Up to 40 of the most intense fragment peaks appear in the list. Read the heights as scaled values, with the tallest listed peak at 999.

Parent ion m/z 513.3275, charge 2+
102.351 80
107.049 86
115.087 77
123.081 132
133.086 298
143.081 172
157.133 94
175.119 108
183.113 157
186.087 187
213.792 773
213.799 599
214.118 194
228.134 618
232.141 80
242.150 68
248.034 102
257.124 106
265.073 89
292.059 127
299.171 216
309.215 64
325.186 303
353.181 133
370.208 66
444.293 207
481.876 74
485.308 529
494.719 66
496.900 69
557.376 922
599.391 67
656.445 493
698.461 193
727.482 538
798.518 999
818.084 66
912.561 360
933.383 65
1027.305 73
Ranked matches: {"INAAVLLVGR": "almost certain, 99%"}
PTMs: none | Elemental formula: C46H84N14O12 | Calculated mass: 1024.6393 Da | Backbone bonds with an ion: 8 of 9 | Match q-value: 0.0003 | Precursor neutral mass: 1024.640 Da | Order not shown by the fragments: L7-V8
Interpreted peaks: {"internal-AA-CO": 115.087, "internal-AA": 143.081, "y1": 175.119, "internal-NA": 186.087, "b2": 228.134, "y2": 232.141, "internal-AAV": 242.150, "internal-NAA": 257.124, "b3": 299.171, "b4-NH3": 353.181, "b4": 370.208, "y4": 444.293, "y5": 557.376, "y6": 656.445, "y7": 727.482, "y8": 798.518, "y9": 912.561}

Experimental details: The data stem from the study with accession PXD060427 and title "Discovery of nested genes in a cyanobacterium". The biological source of the sample is Synechocystis sp. PCC 6803. The sample: strain: PCC 6803 wild type; material: cells; genotype: wild type carrying rhamnose-inducible FLAG-tagged protein plasmid; medium: CD medium, high-density cultivation; time: 24 h after rhamnose induction; extract: anti-FLAG co-immunoprecipitation eluate. The proteins had been digested by trypsin. Tandem mass spectra were obtained on Q Exactive HF. Fragments with a clear isotope pattern were recalculated as singly charged ions.